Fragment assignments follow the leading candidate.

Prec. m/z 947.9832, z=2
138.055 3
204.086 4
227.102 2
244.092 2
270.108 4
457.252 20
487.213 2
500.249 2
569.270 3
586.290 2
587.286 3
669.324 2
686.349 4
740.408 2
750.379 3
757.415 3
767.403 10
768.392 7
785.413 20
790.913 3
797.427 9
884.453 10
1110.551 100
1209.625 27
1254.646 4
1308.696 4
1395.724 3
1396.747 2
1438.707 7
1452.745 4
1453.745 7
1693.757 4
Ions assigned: y10 1110.551 | y11 1209.625 | b8 785.413 | y4 457.252 | b8-H2O 767.403 | y8 884.453 | y7 797.427 | b8-NH3 768.392 | b14 1438.707 | y14+i 1453.745 | y12 1308.696 | b7 686.349 | y14 1452.745 | y13 1395.724 | b6 587.286 | y15^2 790.913 | b6-H2O 569.270 | b7-NH3 669.324 | b5 500.249 | int(DQ) 244.092 | int(PE) 227.102
ID: AKDQGSVVPESPKDQGPR
Posterior probability: 99%
Could also be: nothing close
Modified residues: none
Molecular formula: C79H131N25O29
Calculated monoisotopic mass: 1893.9545 Da
Explained intensity: 88%

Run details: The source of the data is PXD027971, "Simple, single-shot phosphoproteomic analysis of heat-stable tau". Species listed for the study: Macaca mulatta and Rattus norvegicus. Experimental condition: material: dorsolateral prefrontal cortex; time: 19.5 years of age; age group: aged, low tau phosphorylation; extract: heat-stable fraction, total lysate (unenriched). Enzyme used for proteolysis: trypsin. Source instrument: Q Exactive.